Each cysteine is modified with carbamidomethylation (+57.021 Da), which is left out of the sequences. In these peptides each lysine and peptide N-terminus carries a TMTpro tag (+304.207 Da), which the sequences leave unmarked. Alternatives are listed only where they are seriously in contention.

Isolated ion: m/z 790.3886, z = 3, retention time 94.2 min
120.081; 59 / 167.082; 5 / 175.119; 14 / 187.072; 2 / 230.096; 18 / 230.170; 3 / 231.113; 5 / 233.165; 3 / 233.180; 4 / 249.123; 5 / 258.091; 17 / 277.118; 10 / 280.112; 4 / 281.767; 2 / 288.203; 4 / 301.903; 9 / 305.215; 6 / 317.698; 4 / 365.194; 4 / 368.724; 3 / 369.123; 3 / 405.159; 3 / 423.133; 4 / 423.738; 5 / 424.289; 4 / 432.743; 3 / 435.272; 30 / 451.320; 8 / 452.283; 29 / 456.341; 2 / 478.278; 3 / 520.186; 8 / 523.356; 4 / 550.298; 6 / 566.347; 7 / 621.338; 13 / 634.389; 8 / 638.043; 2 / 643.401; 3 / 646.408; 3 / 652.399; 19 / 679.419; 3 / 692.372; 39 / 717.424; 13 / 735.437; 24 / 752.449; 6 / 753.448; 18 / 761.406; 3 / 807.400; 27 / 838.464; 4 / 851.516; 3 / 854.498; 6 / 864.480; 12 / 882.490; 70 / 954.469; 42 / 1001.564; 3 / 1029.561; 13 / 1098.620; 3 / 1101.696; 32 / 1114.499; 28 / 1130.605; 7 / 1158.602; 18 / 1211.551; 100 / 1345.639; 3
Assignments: 175.12 y1, 288.20 y2, 435.27 y3, 550.30 y4, 621.34 y5, 692.37 y6, 807.40 y7, 954.47 y8, 1114.50 y9, 1211.55 y10, 452.28 b1, 652.40 b3, 753.45 b4, 882.49 b5, 1029.56 b6, 1158.60 b7, 634.39 b3-H2O, 735.44 b4-H2O, 864.48 b5-H2O, 424.29 a1, 523.36 a2, 854.50 a5, 1001.56 a6, 1130.61 a7, 187.07 internal DA, 230.10 internal PC-CO, 249.12 internal EF-CO, 258.09 internal PC, 277.12 internal EF, 405.16 internal PCF, 423.13 internal CFD, 520.19 internal PCFD, 120.08 imm F, 305.22 cleaved tag
Leading candidate: FVTTEFEPCFDAADFIR, 0.99
Molecular formula: C103[13C]7H158N22[15N]2O32S | Theoretical neutral mass: 2368.1370 Da | Error: +2.9 ppm | Share of listed intensity explained: 81% | Bonds covered: 15 of 16 | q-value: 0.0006 | Precursor neutral mass: 2368.144 Da | Residues the ladder does not order: V2-T3

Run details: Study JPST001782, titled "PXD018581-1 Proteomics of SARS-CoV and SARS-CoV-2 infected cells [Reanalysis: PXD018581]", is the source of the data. Recorded for this sample: organism: Homo sapiens; strain: H1299; material: cells. Enzyme used for proteolysis: trypsin. The peptides were measured on Q Exactive HF-X.